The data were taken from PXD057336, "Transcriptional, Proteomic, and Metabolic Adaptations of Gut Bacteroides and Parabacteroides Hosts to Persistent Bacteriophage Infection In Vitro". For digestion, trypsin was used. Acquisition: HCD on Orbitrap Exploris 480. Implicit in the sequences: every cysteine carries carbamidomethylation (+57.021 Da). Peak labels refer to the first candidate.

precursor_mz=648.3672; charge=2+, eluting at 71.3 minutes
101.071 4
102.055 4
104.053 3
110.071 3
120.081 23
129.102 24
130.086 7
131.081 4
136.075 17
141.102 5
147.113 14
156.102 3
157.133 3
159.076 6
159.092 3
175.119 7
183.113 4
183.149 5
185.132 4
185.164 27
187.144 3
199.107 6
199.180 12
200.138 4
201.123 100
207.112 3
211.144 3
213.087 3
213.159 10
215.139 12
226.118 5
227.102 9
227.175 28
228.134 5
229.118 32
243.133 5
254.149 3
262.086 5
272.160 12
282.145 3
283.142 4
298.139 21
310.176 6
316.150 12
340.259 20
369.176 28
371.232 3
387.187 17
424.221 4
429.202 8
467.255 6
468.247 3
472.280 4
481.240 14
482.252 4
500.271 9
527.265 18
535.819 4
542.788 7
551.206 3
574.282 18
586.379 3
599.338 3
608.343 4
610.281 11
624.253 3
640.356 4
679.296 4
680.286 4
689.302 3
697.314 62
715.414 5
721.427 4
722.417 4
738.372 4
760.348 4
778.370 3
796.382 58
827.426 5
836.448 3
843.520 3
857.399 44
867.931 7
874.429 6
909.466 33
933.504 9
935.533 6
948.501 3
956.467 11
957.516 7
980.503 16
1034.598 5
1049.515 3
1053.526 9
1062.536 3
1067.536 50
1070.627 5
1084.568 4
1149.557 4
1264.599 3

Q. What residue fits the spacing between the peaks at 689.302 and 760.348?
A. They sit 71.046 apart, and that matches alanine (A) (residue mass 71.037).

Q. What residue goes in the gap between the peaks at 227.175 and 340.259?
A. Taking the difference yields 113.084, in agreement with leucine or isoleucine (L/I), residue mass 113.084.

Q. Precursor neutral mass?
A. 1294.720 Da, calculated as (m/z − 1.00728) × 2.

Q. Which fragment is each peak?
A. 147.11 [y1 +K] | 574.28 [y5] | 689.30 [y6 +D] | 760.35 [y7 +A] | 857.40 [y8 +P] | 429.20 [y8²⁺] | 956.47 [y9 +V] | 227.18 [b2 +LL] | 340.26 [b3 +L] | 129.10 [y1-H2O] | 130.09 [y1-NH3] | 199.18 [a2] | 101.07 [imm(Q)]

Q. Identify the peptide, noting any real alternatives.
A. LLLVPADPQDSK 90%
Further peaks fit a co-eluting peptide: DISALVSEGNYK, 2+, precursor 648.33. Ions: 229.12 [b2] | 310.18 [y2] | 316.15 [b3] | 387.19 [b4] | 424.22 [y3] | 481.24 [y4] | 500.27 [b5] | 599.34 [b6] | 610.28 [y5] | 697.31 [y6] | 796.38 [y7] | 909.47 [y8] | 980.50 [y9] | 1067.54 [y10]